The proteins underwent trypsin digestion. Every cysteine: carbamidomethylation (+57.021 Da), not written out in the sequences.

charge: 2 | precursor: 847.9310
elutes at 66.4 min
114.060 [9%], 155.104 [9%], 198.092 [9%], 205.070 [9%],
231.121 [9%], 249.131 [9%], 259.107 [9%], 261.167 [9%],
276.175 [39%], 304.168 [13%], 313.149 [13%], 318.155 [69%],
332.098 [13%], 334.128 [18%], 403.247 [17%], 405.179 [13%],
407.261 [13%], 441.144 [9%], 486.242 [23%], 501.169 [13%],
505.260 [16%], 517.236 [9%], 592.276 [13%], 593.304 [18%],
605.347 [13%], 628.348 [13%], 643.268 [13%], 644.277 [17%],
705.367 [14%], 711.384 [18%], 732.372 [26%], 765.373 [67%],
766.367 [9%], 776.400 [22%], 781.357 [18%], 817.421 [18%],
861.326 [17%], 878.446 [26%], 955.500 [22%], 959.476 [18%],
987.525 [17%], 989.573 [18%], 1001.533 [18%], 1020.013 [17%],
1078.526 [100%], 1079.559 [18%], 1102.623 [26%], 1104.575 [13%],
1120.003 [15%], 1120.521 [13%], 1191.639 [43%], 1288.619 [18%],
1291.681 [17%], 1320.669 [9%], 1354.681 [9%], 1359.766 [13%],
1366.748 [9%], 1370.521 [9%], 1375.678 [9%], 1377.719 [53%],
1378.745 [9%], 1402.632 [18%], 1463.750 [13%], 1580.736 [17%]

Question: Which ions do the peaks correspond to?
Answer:
205.070,b2
318.155,b3
405.179,b4
407.261,y3
486.242,b5-H2O
765.373,y7
766.367,y7 isotope
817.421,b8
878.446,y8
987.525,b10
1078.526,y10
1191.639,y11
1288.619,b13
1359.766,y13-H2O
1377.719,y13
1378.745,y13 isotope

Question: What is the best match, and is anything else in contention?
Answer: M[+15.9949]GISVLEALGDGEFIK (very strong)

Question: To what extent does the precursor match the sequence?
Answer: Since the calculated m/z is 847.9371, the error works out to -7.2 ppm.

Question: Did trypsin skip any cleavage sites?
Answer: No, none.